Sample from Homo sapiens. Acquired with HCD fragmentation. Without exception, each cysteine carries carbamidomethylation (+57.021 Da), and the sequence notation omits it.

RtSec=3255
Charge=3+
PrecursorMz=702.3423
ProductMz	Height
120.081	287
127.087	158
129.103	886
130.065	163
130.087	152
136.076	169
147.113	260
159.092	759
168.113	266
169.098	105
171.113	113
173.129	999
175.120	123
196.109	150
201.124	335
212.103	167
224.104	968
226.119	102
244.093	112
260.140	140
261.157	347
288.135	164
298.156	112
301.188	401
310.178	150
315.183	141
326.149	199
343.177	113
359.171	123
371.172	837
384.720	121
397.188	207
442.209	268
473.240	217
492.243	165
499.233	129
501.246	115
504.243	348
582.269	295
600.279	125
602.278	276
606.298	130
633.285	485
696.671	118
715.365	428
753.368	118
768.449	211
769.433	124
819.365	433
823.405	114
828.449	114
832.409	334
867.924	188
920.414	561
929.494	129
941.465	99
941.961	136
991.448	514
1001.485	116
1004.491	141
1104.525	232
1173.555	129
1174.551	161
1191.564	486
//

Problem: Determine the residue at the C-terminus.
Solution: K = lysine.

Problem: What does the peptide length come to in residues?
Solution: Number of residues: 17.

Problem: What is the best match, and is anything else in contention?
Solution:
1. [Acetyl]-VDGRKCRSLATWENENK (confidence 0.90)

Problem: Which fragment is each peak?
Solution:
y1-H2O: 129.103
b6-NH3++: 371.172
W immonium: 159.092
y7: 920.414
y8: 991.448
y10: 1191.564
y5: 633.285
y6: 819.365
y4: 504.243
y2: 261.157
y1: 147.113
y9: 1104.525
b8-H2O++: 492.243
y10-NH3: 1174.551
y1-NH3: 130.087
y10-H2O: 1173.555
int ATW: 359.171
p-NH3+++: 696.671
b8: 1001.485
b8++: 501.246

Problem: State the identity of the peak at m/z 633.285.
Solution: The peak at m/z 633.285 belongs to y5, i.e. the last 5 residues (ENENK), charge 1+.

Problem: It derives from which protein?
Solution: Cellular retinoic acid-binding protein 1 (CRABP1, P29762), residues 77 to 93.

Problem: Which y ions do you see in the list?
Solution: y1, y2, y4, y5, y6, y7, y8, y9 and y10.